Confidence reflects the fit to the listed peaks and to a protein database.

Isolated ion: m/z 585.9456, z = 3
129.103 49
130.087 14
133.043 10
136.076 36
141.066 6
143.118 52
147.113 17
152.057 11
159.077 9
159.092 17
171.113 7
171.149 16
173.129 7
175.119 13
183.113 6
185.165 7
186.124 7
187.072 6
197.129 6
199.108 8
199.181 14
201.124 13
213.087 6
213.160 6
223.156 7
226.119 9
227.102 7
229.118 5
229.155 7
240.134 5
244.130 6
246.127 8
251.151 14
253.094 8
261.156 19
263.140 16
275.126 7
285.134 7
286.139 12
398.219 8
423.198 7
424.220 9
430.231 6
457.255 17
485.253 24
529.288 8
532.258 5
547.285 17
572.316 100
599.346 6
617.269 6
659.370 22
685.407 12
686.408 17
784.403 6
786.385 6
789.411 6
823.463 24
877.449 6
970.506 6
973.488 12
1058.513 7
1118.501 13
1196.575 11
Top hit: [+57.0215]-LDHHPEWFNVYNK (moderate, 70%); alternatively LDH[+57.0215]HPEWFNVYNK (very weak, 10%)
Precursor neutral mass: 1754.815 Da
Ions assigned (first sequence): 129.103 [y1-H2O] | 130.087 [y1-NH3] | 136.076 [imm(Y)] | 143.118 [a1] | 147.113 [y1] | 159.092 [imm(W)] | 171.113 [b1] | 244.130 [y2-NH3] | 261.156 [y2] | 286.139 [b2] | 423.198 [b3] | 424.220 [y3] | 784.403 [y6] | 1196.575 [y9]

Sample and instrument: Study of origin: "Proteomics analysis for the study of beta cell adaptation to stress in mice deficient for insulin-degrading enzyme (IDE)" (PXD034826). Organism(s): Mus musculus. Islets (~100 per mouse) lysed in RIPA, ethanol-precipitated, reduced/alkylated (TCEP/CAA), trypsin digested; nanoLC on 50 cm C18 column, 180 min gradient, Q Exactive Plus, top-10 data-dependent HCD, triplicate injections. Experimental condition: strain: NOD; material: pancreatic islets. enzyme=trypsin. These are deconvoluted peaks, so an ion of higher charge, the precursor included, can appear at its 1+ m/z.